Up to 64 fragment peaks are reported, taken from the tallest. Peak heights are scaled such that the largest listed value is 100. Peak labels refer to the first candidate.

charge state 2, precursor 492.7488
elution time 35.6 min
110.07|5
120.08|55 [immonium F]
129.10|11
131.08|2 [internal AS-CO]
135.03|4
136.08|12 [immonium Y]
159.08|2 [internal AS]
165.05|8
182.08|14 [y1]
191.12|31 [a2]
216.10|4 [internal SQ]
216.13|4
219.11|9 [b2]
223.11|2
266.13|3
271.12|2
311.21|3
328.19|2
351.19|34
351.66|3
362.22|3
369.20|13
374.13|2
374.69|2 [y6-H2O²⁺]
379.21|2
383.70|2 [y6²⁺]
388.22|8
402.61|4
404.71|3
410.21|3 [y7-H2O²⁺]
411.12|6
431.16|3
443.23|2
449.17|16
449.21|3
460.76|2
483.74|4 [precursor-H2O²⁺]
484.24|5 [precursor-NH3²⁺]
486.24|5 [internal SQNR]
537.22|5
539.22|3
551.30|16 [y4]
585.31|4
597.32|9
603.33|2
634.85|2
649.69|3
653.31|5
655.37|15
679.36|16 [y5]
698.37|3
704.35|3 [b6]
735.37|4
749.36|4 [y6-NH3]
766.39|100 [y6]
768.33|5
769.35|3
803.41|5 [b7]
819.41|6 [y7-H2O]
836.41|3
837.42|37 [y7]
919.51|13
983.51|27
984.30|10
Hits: {"FASQNRVY": "near certain, 99%"}
Modified residues: none
Calculated monoisotopic mass: 983.4825 Da
Precursor mass error: +0.6 ppm
Intensity explained: 56%
Backbone bonds with an ion: 6 of 7
Source protein: Kinesin-like protein KIF1B (KIF1B, O60333)
Protein's organism: Homo sapiens
Observed mass: 983.483 Da
Residues whose order the peaks leave open: N5-R6

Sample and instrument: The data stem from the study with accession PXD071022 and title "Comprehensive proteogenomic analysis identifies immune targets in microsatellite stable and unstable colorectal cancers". Species: Homo sapiens. Measurement was carried out with no protease digestion. Instrument = Orbitrap Ascend.